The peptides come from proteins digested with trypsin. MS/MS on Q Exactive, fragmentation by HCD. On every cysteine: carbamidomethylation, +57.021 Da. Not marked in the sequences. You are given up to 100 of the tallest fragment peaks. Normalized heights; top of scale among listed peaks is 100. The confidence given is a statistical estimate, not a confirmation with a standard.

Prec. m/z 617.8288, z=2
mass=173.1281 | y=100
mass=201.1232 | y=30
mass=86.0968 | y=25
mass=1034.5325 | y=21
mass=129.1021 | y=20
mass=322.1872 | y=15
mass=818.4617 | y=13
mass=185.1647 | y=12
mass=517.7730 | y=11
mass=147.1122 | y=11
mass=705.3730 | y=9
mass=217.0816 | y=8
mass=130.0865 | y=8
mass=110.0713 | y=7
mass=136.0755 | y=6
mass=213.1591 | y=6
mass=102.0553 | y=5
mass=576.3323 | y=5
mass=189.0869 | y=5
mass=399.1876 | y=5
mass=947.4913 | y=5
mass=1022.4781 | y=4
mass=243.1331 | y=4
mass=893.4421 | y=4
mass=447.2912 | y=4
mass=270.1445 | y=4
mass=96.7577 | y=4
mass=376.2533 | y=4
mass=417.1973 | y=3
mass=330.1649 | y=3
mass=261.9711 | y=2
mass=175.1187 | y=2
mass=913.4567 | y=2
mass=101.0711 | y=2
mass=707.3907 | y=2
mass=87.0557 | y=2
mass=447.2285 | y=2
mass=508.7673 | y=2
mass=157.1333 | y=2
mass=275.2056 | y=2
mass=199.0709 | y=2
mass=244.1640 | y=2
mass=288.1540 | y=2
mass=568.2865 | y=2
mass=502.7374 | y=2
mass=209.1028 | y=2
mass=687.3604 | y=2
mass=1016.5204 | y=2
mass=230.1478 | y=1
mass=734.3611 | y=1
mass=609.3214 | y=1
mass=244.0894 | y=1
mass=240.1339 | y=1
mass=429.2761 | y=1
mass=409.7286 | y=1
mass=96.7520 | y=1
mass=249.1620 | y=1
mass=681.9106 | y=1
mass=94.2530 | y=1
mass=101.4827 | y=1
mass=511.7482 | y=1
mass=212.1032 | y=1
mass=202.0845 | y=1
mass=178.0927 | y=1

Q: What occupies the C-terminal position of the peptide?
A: Lysine, written K.

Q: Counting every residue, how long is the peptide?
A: It contains 11 residues.

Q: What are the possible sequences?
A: SLSELEEATKK
Estimated probability: 99%

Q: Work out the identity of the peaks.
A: y1+ (147.1122); y2+ (275.2056); y3+ (376.2533); y4+ (447.2912); y5+ (576.3323); y6+ (705.3730); y7+ (818.4617); y7++ (409.7286); y8+ (947.4913); y9+ (1034.5325); y9++ (517.7730); b2+ (201.1232); b3+ (288.1540); b4+ (417.1973); y1-H2O+ (129.1021); y1-NH3+ (130.0865); y4-H2O+ (429.2761); y6-H2O+ (687.3604); y9-H2O+ (1016.5204); y9-H2O++ (508.7673); b3-H2O+ (270.1445); b4-H2O+ (399.1876); a2+ (173.1281); prec-NH3++ (609.3214); internal-SE-CO (189.0869); internal-SE-H2O (199.0709); internal-SE (217.0816); internal-TK (230.1478); internal-EL (243.1331); internal-LSE (330.1649); immonium L/I (86.0968); immonium E (102.0553)

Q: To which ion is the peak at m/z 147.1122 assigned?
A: The peak at m/z 147.1122 is assigned to y1+, which represents the last residue (K), charge 1+.

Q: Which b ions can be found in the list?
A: b2, b3 and b4.